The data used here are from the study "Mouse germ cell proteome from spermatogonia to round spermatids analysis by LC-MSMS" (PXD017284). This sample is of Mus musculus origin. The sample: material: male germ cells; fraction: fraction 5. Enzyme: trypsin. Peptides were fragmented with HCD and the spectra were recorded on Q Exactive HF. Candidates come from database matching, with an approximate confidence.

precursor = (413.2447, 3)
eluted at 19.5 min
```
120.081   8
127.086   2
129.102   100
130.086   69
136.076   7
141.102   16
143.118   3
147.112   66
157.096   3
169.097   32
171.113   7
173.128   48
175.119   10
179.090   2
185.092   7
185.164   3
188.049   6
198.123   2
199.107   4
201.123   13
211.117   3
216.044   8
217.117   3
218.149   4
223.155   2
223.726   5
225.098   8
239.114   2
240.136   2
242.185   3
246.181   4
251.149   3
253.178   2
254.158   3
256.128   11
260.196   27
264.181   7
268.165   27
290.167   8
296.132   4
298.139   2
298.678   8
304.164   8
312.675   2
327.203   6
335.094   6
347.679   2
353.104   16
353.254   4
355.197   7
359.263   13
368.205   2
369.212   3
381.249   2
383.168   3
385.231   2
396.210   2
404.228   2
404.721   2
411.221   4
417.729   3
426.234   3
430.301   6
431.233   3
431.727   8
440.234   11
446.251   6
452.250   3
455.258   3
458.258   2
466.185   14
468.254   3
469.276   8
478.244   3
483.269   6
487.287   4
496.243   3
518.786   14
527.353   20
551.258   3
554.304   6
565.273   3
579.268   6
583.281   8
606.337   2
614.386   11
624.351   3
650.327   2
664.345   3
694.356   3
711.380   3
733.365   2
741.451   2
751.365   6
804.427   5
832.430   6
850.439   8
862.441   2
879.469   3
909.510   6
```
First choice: KSLGTHSPAVLK
Chance of being right: 99%
Modified residues: none
Elemental formula: C55H96N16O16
Theoretical neutral mass: 1236.7190 Da
Error: -5.4 ppm
Matched intensity: 54%
Precursor neutral mass: 1236.712 Da
Order taken from the database: K1-L3, G4-T5
Ion assignments: {"129.10": "y(1)-H2O", "130.09": "y(1)-NH3", "147.11": "y(1)", "260.20": "y(2)", "268.17": "int. PAV", "527.35": "y(5)", "359.26": "y(3)", "256.13": "int. SPA", "440.23": "b(9)²⁺", "614.39": "y(6)", "431.73": "b(9)-NH3²⁺", "469.28": "b(5)-H2O", "304.16": "b(6)-NH3²⁺", "355.20": "int. SPAV", "264.18": "y(5)²⁺", "446.25": "y(9)-H2O²⁺", "909.51": "y(9)", "430.30": "y(4)", "296.13": "int. GTH", "487.29": "b(5)", "199.11": "b(2)-NH3", "624.35": "b(6)", "711.38": "b(7)", "879.47": "b(9)", "242.19": "y(2)-H2O", "383.17": "int. GTHS", "431.23": "b(9)-H2O²⁺", "369.21": "b(4)-NH3", "694.36": "b(7)-NH3", "455.26": "y(9)²⁺", "404.72": "b(8)²⁺", "606.34": "b(6)-H2O", "312.68": "b(6)²⁺", "381.25": "int. PAVL", "862.44": "b(9)-NH3", "198.12": "b(2)-H2O", "396.21": "b(8)-NH3²⁺", "347.68": "b(7)-NH3²⁺"}